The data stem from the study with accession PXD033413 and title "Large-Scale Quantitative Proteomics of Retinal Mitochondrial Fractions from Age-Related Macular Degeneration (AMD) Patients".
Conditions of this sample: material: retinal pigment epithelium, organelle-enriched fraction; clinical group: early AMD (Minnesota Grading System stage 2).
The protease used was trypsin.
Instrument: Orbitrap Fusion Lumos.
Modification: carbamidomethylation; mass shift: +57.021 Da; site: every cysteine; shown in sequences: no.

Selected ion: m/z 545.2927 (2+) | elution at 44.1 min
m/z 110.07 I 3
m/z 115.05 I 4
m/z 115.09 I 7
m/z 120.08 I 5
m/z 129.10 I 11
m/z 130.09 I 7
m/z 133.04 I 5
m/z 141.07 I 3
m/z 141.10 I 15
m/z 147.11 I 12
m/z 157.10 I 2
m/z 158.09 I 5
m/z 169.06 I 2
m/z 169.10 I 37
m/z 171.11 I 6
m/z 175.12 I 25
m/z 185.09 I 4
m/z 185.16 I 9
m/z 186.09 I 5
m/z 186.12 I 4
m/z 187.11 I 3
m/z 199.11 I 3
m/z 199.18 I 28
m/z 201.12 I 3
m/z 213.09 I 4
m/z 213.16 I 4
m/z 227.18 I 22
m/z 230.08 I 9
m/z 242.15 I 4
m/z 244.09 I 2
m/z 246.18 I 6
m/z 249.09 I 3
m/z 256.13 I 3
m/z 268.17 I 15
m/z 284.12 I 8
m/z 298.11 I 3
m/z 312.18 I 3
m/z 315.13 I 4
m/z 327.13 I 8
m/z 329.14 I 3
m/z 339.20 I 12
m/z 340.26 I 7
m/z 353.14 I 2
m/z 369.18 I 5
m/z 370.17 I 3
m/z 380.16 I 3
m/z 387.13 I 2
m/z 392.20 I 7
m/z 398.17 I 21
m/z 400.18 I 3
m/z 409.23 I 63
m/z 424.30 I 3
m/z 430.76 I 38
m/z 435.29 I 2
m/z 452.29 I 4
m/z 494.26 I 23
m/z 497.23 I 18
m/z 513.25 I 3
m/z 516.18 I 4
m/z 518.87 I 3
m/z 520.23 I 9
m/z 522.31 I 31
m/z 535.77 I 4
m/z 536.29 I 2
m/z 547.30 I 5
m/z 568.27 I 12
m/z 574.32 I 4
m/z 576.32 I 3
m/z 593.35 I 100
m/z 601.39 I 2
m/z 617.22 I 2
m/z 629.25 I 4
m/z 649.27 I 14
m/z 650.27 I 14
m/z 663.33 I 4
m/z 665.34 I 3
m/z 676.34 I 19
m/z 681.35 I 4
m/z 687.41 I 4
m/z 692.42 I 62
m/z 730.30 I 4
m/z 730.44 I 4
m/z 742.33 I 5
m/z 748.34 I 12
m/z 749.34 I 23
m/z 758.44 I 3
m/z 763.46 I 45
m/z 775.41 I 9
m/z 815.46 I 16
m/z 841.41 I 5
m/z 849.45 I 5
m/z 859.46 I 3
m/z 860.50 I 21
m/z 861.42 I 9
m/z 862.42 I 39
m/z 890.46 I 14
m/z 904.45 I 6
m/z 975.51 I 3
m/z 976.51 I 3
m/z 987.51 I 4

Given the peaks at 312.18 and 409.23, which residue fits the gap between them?
The gap comes to 97.05. The residue that fits is proline (P), residue mass 97.05.

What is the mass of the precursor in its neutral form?
1088.571 Da, the result of (m/z minus 1.00728) times 2.

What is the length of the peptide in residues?
Number of residues: 11.

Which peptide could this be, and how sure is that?
GGDPAVALPHR - near certain, 99%

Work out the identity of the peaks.
175.12	y1
312.18	y2
409.23	y3
522.31	y4
593.35	y5
692.42	y6
763.46	y7
860.50	y8
430.76	y8^2
115.05	b2
230.08	b3
327.13	b4
398.17	b5
497.23	b6
568.27	b7
681.35	b8
158.09	y1-17
392.20	y3-17
576.32	y5-17
380.16	b5-18
370.17	a5
536.29	precursor-18^2
141.10	int PA-28
169.10	int PA
171.11	int AV
185.09	int DP-28
213.09	int DP
242.15	int AVA
268.17	int PAV
284.12	int DPA
339.20	int PAVA
452.29	int PAVAL
110.07	imm. H

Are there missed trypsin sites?
Count: 0.

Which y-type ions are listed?
y1, y2, y3, y4, y5, y6, y7 and y8.

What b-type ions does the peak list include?
b2, b3, b4, b5, b6, b7 and b8.